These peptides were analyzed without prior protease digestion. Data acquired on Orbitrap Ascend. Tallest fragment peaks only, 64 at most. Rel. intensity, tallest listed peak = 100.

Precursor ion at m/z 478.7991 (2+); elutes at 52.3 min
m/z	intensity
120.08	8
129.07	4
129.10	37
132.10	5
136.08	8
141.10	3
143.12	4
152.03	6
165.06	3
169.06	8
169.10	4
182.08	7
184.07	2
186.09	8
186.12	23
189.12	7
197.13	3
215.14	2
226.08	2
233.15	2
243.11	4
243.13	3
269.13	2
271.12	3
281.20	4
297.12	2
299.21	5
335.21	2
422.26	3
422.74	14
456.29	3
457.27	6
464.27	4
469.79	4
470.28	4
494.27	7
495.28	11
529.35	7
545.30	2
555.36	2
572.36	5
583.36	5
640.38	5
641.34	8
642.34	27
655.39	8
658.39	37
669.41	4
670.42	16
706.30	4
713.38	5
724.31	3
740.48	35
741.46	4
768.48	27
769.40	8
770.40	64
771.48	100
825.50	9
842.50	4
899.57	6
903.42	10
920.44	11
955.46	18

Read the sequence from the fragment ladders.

The precursor ion at m/z 478.7991 carries charge 2+, so its neutral mass is 955.584 Da.

y ladder (C-terminus first), start = water + proton (19.018):
y1 132.10: +113.08 = L/I
y2 189.12: +57.02 = G
y? 529.35: +340.23 = a gap of unknown composition
y? 658.39: +129.04 = E
y? 771.48: +113.09 = L/I
y? 899.57: +128.09 = K
Beyond the last y ion, up to the whole peptide (MH+): 57.02 = G

b series, read from the N-terminus, beginning at a proton (1.007):
b2 186.12: +185.11 = a mass that would fit G + K
b3 299.21: +113.09 = L/I
b? 655.39: +356.18 = a gap of unknown composition
b? 768.48: +113.09 = L/I
b? 825.50: +57.02 = G
From the final b ion to the whole peptide (MH+ minus water): 113.08 = L/I

Between the cleavages of b 655.39 and y 529.35, by the precursor mass: 227.14 = a mass that would fit A + R, or L/I + N, or Q + V

Result: GKLE{227.14}LGL, incomplete where a mass is shown. Any L could be I.

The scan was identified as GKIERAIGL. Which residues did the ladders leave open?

227.14 = RA (calculated 227.138)
Calculated mass 955.581 Da; observed 955.584 Da.

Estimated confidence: very likely
Next best: GKLAREIGL	long shot
Labelled peaks under the best match:
y_1: 132.10
y_2: 189.12
y_5: 529.35
y_6: 658.39
y_7: 771.48
y_8: 899.57
b_2: 186.12
b_3: 299.21
b_6: 655.39
b_7: 768.48
b_8: 825.50
y_6-H2O: 640.38
b_2-NH3: 169.10
b_3-H2O: 281.20
a_7: 740.48
parent-H2O 2+: 469.79
parent-NH3 2+: 470.28
Probable co-eluting peptide: GQGAFGRVY, 2+, precursor 477.74. Ions: y_1 182.08, b_2 186.09, b_3 243.11, y_4 494.27, y_5 641.34, y_7 769.40